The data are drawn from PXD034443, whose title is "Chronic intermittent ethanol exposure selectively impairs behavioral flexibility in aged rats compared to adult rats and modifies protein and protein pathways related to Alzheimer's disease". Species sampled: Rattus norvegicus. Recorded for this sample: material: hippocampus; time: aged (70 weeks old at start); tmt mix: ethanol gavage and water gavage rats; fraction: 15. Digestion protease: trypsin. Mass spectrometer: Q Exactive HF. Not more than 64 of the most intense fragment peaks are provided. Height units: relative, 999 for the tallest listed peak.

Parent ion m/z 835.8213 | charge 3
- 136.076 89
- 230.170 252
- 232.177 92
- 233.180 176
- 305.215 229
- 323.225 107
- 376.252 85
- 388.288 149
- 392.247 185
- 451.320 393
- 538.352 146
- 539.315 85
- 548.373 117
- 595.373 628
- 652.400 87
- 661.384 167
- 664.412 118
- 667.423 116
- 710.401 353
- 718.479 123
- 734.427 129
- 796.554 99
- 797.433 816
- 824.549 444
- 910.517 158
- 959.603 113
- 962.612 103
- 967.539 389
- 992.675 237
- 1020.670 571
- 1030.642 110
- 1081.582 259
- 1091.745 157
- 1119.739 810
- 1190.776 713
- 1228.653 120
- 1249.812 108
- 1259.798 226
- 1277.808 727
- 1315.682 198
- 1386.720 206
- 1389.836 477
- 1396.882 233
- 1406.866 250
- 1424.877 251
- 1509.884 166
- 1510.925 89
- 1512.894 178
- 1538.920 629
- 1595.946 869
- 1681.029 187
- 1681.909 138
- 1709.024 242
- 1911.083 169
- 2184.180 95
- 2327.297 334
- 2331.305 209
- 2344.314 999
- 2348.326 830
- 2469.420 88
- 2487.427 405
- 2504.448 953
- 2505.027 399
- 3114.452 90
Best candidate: [+304.2071]-SK[+304.2071]PVVASFNGLSDGSK[+304.2071]
Match probability: 99%
Close rivals: none
Modified residues: a TMTpro tag on the N-terminus, a TMTpro tag on K2 and a TMTpro tag on K16; Chemical formula: C93[13C]21H188N22[15N]6O33; Calculated monoisotopic mass: 2504.4420 Da; Bond coverage: 14 of 15; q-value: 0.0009; Protein's organism: Rattus norvegicus; Precursor neutral mass: 2504.442 Da
Matched peaks:
305.215  whole tag
392.247  b1
451.320  y1
538.352  y2
595.373  y3
710.401  y4
796.554  a2
797.433  y5
824.549  b2
910.517  y6
967.539  y7
992.675  a4
1020.670  b4
1081.582  y8
1091.745  a5
1119.739  b5
1190.776  b6
1228.653  y9
1249.812  a7
1259.798  b7-H2O
1277.808  b7
1315.682  y10
1386.720  y11
1396.882  a8
1406.866  b8-H2O
1424.877  b8
1510.925  a9
1538.920  b9
1595.946  b10
1681.029  a11
1681.909  y14
1709.024  b11
1911.083  b13